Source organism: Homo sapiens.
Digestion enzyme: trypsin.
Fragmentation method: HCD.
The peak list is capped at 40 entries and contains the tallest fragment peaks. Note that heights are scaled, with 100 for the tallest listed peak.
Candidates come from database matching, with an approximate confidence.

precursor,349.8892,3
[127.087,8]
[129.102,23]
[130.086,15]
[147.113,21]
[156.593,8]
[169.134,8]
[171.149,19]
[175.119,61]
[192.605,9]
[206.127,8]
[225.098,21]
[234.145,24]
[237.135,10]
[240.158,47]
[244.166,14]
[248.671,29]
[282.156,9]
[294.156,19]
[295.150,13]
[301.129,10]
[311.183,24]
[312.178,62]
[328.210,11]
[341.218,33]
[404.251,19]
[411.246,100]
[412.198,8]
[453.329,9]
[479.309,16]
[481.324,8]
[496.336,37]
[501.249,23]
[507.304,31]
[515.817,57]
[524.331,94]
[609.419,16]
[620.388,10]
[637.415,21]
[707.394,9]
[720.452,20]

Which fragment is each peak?
- 156.593: y2(2+)
- 175.119: y1
- 206.127: y3(2+)
- 237.135: internal VH
- 295.150: y2-NH3
- 311.183: b2-NH3
- 312.178: y2
- 328.210: b2
- 411.246: y3
- 496.336: a4
- 507.304: b4-NH3
- 524.331: b4
- 609.419: a5
- 620.388: b5-NH3
- 637.415: b5
- 720.452: y6

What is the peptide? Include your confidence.
1. [Carbamyl]-KRPVIVHR 99%

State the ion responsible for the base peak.
Peak m/z 411.246 -> y3: the last 3 residues (VHR), charge 1+.

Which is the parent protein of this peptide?
Threonine--tRNA ligase 1, cytoplasmic (TARS1, P26639), residues 584 to 591.

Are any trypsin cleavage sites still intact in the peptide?
Yes, 1; the enzyme did not cut after K1.

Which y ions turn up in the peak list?
y1, y2, y3 and y6.